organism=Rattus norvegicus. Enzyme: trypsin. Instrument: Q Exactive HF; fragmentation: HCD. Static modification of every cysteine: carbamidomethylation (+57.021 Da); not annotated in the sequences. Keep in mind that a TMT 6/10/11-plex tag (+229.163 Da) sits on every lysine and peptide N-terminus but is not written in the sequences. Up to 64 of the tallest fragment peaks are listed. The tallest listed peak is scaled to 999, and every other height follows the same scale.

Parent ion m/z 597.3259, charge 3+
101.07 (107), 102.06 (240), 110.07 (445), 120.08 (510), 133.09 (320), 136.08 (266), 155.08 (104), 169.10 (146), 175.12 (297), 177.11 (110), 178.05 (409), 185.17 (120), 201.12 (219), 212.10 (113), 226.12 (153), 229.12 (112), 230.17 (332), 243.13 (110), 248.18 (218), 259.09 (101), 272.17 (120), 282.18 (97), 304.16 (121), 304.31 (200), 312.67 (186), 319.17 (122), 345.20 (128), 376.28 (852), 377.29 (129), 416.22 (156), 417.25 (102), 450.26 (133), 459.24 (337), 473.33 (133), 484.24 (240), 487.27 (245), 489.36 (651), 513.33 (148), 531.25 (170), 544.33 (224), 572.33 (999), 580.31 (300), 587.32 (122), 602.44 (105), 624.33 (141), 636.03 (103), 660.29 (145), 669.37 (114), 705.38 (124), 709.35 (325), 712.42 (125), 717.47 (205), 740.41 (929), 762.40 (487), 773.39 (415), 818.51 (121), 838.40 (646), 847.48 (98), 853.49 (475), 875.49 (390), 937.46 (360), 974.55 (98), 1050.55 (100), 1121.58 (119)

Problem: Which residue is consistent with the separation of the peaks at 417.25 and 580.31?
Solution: The separation is 163.06, consistent with tyrosine (Y) at residue mass 163.06.

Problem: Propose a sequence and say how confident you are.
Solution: DNIPALVEEYLER (prob. 0.99)

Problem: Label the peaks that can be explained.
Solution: 102.06 imm(E), 136.08 imm(Y), 175.12 y1, 230.17 whole tag, 282.18 int IPA, 304.16 y2, 345.20 b1, 417.25 y3, 459.24 b2, 544.33 a3, 572.33 b3, 580.31 y4, 669.37 b4, 709.35 y5, 712.42 a5, 740.41 b5, 838.40 y6, 853.49 b6, 937.46 y7, 1050.55 y8, 1121.58 y9

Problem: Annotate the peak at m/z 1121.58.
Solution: m/z: 1121.58 | Ion: y9 | Description: the last 9 residues (ALVEEYLER), charge 1+